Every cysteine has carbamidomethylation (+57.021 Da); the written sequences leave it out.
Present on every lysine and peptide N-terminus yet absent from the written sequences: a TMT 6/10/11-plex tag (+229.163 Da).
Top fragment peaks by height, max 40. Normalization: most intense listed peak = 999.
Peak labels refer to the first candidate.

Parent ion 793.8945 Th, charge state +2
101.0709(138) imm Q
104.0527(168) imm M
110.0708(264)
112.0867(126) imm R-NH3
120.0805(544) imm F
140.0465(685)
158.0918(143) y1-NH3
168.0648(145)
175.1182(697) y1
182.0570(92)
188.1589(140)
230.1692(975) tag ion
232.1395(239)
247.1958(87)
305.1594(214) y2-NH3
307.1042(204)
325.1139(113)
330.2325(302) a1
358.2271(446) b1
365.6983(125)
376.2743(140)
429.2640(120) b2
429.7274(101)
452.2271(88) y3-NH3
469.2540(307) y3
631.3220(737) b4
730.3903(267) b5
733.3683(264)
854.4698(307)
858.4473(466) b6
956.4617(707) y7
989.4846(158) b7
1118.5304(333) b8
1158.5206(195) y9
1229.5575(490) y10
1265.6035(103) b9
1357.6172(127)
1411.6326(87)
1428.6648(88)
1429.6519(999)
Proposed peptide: QASDVQMEFFR
Estimated confidence: high, 99%
Alternatives: -
Monoisotopic mass: 1585.7762 Da; Intensity explained: 65%; Bond coverage: 9 of 10; Species: Nematostella vectensis; Observed mass: 1585.774 Da; Cleavage: one end was not made by the enzyme; Stretches of unproven order: S3-D4

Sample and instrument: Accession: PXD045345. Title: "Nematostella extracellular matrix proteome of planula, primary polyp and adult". Organism: Nematostella vectensis. The sample: material: decellularized mesoglea (extracellular matrix). Proteolytic enzyme: trypsin. For these measurements the instrument was Q Exactive.